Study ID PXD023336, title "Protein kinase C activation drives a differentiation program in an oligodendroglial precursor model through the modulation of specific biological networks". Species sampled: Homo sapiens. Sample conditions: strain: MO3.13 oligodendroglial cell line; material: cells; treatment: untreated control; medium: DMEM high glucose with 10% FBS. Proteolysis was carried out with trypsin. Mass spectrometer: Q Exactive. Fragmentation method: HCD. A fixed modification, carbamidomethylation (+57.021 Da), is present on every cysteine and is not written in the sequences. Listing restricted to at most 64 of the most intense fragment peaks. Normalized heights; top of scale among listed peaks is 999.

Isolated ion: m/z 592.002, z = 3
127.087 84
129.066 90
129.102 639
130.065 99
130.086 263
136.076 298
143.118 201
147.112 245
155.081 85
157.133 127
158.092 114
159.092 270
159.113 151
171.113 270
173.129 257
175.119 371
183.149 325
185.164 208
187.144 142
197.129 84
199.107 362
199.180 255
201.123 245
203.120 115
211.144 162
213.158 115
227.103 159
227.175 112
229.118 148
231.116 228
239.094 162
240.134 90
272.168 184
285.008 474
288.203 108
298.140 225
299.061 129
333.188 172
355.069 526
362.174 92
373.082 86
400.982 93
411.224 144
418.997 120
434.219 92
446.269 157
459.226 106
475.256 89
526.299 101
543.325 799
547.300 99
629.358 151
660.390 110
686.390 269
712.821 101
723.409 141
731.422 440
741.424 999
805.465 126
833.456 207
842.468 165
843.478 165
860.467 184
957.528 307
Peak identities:
175.119 → y1 +R
333.188 → y3 +GT
446.269 → y4 +L
543.325 → y5 +P
272.168 → y5++
741.424 → y7 +PT
842.468 → y8 +T
686.390 → b6
833.456 → b7 +F
158.092 → y1-NH3
526.299 → y5-NH3
723.409 → y7-H2O
211.144 → b2-NH3
805.465 → a7
362.174 → internal DFV
459.226 → internal MVLD
475.256 → internal VLDF
843.478 → y8 M+1
Matches:
* KVMVLDFVTPTPLGTR	secure
Modifications: none
Chemical formula: C81H136N20O22S
Bond coverage: 8 of 15
Protein: Thioredoxin reductase 1, cytoplasmic (TXNRD1, Q16881)
Protein positions: 187-202
Taxon: Homo sapiens
Neutral mass: 1772.984 Da